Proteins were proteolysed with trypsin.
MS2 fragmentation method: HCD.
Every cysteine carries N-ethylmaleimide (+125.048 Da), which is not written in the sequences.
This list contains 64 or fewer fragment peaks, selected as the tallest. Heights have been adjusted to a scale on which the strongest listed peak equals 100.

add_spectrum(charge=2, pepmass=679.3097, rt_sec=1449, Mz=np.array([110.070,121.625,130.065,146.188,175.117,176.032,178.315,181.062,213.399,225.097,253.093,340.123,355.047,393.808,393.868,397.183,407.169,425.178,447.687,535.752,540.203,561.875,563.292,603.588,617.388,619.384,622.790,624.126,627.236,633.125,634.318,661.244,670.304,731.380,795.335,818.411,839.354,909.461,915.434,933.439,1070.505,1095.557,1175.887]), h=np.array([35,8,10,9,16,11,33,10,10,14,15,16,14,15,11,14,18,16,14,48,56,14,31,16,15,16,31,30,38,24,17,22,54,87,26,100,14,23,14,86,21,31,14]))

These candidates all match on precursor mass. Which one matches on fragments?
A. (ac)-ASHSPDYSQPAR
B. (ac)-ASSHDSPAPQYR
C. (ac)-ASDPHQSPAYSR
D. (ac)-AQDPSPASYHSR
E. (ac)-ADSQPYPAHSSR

Candidate B. How many b and y ions match? 4 for A, 12 for B, 2 for C, 2 for D and 2 for E.

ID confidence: high
Assignments: 110.070 = Imm-H, 175.117 = y1, 225.097 = int. SH, 253.093 = int. HD, 340.123 = int. SHD, 397.183 = a4, 407.169 = b4-H2O, 425.178 = b4, 535.752 = y9(2+), 540.203 = b5, 563.292 = y4, 622.790 = y11(2+), 627.236 = b6, 670.304 = p-H2O(2+), 731.380 = y6, 795.335 = b8, 818.411 = y7, 915.434 = y8-H2O, 933.439 = y8, 1070.505 = y9